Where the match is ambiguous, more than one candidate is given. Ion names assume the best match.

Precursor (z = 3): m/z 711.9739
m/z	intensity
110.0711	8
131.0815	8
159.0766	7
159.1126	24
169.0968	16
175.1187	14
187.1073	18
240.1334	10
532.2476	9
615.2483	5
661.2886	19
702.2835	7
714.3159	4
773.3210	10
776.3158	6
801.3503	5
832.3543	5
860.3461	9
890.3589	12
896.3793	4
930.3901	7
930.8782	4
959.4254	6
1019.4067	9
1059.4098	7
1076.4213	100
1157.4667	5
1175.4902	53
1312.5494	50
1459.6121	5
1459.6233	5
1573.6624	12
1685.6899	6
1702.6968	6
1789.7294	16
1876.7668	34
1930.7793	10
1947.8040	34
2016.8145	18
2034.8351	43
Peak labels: 110.07: immonium H | 131.08: SA-CO internal | 159.08: SA internal | 159.11: a2 | 169.10: b2-H2O | 175.12: y1 | 187.11: b2 | 240.13: b3-H2O | 532.25: y4 | 661.29: y5 | 776.32: y6 | 890.36: y7 | 959.43: b9 | 1019.41: y8 | 1076.42: y9 | 1175.49: y10 | 1312.55: y11 | 1459.62: y12 | 1573.66: y13 | 1685.69: y14-NH3 | 1702.70: y14 | 1789.73: y15 | 1876.77: y16 | 1930.78: y17-NH3 | 1947.80: y17 | 2016.81: y18-H2O | 2034.84: y18
Best candidate: VSASSENFHVGENDENQDR
Probability correct: 99%
Mods: none
Mass error: +0.2 ppm
Intensity explained: 88%
Bond coverage: 16 of 18
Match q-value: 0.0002
Observed mass: 2132.900 Da
Order not shown by the fragments: N16-D18

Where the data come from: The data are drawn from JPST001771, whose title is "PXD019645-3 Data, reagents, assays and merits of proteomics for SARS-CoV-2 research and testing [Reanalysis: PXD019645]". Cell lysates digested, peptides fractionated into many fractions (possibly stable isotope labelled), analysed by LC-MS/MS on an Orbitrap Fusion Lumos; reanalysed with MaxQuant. Experimental condition: material: cells. The proteins had been digested by trypsin. The instrument was Orbitrap Fusion Lumos.